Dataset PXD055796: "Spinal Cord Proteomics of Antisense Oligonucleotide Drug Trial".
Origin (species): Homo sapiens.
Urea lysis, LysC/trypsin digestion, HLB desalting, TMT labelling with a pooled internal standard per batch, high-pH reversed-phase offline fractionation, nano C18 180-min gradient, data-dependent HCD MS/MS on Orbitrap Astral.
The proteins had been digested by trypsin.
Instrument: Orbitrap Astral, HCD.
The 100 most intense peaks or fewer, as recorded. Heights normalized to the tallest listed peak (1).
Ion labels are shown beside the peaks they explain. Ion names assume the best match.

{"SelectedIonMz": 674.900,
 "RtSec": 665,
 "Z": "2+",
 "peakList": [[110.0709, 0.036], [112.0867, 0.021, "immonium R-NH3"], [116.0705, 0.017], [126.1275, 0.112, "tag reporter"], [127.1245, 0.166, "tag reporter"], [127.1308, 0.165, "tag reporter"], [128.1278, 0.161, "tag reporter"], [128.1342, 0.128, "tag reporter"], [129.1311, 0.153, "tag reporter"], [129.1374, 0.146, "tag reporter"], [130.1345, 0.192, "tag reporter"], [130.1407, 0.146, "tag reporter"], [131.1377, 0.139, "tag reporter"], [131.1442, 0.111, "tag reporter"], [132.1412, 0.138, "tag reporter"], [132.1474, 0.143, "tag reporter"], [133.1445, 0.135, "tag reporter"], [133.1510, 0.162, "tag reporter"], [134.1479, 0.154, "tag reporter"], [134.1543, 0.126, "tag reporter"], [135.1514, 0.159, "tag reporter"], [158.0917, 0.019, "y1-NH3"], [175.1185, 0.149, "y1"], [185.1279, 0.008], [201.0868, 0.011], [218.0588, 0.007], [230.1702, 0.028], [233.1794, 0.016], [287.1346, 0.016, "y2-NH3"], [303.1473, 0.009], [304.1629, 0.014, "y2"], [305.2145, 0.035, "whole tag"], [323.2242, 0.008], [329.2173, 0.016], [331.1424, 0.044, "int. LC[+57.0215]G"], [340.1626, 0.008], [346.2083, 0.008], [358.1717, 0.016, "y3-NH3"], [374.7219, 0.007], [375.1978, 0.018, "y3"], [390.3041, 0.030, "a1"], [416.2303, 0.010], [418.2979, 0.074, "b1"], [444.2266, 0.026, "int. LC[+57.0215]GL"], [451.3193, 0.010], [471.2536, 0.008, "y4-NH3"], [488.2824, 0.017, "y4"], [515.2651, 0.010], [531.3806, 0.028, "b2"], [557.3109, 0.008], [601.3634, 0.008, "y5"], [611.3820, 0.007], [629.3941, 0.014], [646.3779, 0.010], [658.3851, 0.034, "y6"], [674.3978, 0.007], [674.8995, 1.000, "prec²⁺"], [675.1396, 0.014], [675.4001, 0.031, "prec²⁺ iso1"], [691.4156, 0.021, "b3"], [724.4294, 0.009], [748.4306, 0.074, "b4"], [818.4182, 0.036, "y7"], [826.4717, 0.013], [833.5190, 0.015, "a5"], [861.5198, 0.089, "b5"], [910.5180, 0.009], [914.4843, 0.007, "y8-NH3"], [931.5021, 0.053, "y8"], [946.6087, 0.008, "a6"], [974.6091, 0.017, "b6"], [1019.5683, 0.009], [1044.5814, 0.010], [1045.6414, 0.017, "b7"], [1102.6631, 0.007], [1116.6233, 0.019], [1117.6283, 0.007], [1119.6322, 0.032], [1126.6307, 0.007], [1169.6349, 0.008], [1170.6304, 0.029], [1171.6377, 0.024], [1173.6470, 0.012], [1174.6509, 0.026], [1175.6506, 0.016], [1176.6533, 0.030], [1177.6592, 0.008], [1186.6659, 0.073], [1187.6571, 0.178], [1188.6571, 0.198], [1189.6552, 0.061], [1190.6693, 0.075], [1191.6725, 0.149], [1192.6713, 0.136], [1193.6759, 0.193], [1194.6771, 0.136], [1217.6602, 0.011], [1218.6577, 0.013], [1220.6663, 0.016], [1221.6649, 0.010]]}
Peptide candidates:
  [+304.2071]-LLC[+57.0215]GLLAER (99%)
Modifications: a TMTpro tag on the N-terminus and carbamidomethylation on C3
Molecular formula: C53[13C]7H106N14[15N]2O16S
Theoretical neutral mass: 1347.7869 Da
Cleavages seen: 8 of 8
From protein: Macrophage migration inhibitory factor (MIF, P14174)
Location: 79-87
Order taken from the database: none